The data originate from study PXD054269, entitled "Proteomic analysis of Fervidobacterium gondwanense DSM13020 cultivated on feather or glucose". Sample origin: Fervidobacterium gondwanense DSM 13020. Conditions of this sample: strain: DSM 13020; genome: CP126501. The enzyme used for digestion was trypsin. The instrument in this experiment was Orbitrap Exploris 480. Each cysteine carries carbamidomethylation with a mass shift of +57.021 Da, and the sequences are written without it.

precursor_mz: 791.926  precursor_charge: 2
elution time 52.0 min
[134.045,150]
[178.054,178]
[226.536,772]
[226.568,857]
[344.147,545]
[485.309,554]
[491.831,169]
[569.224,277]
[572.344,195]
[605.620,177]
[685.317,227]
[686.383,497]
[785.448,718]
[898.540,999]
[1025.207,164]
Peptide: LDDAGNVIVNSPAAVK
Probability: 90%
Mods: none
Elemental formula: C68H115N19O24
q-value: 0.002
Protein match: Carbohydrate ABC transporter substrate-binding protein, CUT1 family (SAMN02745226_00049, A0A1M7RR52)
Protein positions: 203-218
Species: Fervidobacterium gondwanense
Precursor neutral mass: 1581.837 Da
Termini: one end was not made by the enzyme
Residues the ladder does not order: L1-D3, A4-V7, P12-K16
Assignments: y5 = 485.31; y6 = 572.34; y7 = 686.38; y8 = 785.45; y9 = 898.54; b3 = 344.15; b7 = 685.32; b6-NH3 = 569.22